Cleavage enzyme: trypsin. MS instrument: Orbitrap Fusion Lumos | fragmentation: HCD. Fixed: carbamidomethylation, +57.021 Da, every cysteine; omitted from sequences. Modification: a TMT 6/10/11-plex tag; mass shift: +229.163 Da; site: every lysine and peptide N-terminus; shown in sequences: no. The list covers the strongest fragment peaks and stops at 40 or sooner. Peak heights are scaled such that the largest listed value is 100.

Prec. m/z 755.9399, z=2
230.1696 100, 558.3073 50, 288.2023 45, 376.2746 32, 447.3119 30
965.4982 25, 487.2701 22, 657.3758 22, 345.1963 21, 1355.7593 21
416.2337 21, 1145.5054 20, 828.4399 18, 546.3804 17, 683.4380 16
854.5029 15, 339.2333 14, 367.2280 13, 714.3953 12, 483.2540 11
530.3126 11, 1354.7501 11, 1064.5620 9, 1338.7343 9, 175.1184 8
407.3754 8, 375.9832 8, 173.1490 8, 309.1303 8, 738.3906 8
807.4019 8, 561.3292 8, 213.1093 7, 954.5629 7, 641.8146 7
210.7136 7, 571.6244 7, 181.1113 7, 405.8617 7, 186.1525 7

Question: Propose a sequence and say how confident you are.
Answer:
* DAAAVGNHVAK [99%]

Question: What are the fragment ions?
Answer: {"230.1696": "whole tag", "309.1303": "GNH internal", "345.1963": "b1", "376.2746": "y1", "416.2337": "b2", "447.3119": "y2", "483.2540": "b8++", "487.2701": "b3", "530.3126": "a4", "546.3804": "y3", "558.3073": "b4", "657.3758": "b5", "683.4380": "y4", "714.3953": "b6", "828.4399": "b7", "854.5029": "y6", "965.4982": "b8", "1064.5620": "b9"}

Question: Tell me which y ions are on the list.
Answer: y1, y2, y3, y4 and y6.

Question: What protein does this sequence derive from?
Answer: NEDD8-activating enzyme E1 regulatory subunit (NAE1, Q13564, Homo sapiens), residues 353 to 363 (shared; other genes: 1).

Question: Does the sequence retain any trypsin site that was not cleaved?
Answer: No missed cleavages.